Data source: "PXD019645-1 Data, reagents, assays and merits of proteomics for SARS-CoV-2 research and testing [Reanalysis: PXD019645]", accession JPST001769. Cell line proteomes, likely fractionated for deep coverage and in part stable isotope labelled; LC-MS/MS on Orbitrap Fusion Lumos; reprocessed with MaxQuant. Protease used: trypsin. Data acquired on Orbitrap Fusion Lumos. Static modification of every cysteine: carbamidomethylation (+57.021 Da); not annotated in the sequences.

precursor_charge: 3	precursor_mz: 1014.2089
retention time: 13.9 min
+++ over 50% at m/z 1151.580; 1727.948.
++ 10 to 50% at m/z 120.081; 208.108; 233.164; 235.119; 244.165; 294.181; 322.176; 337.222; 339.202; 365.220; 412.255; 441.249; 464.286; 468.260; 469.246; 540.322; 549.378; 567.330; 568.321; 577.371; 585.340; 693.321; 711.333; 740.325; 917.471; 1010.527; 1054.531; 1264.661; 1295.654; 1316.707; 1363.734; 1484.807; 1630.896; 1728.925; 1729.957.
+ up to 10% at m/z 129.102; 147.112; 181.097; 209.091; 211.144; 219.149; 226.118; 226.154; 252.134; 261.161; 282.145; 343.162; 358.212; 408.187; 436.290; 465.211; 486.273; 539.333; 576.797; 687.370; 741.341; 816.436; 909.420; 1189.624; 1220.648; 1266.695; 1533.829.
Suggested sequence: QPLFVPTTSGPSTPPGLVLPHTEFQPAPK, firm, 99%
Formula: C142H218N34O40 | Monoisotopic mass: 3039.6070 Da | Mass error: -0.7 ppm | Intensity explained: 68% | Bonds covered: 15 of 28 | Neutral mass: 3039.605 Da | Order not shown by the fragments: Q1-P2, P6-T13, G16-L17, T22-Q25, P26-A27
Peak annotations:
mz,ion
120.081,imm F
129.102,y1-H2O
147.112,y1
208.108,b2-H2O
209.091,b2-NH3
211.144,PL internal
226.118,b2
226.154,y2-H2O
233.164,LF-CO internal
235.119,PH internal
244.165,y2
252.134,PPG internal
261.161,LF internal
322.176,b3-NH3
339.202,b3
343.162,TSGP internal
358.212,PLF internal
365.220,PPGL internal
412.255,y4
464.286,PPGLV internal
465.211,PHTE internal
468.260,b4-H2O
469.246,b4-NH3
486.273,b4
567.330,b5-H2O
577.371,PPGLVL internal
585.340,b5
917.471,y8
1010.527,b10-H2O
1054.531,y9
1151.580,y10
1264.661,y11
1295.654,b13-H2O
1363.734,y12
1533.829,y14
1630.896,y15
1727.948,y16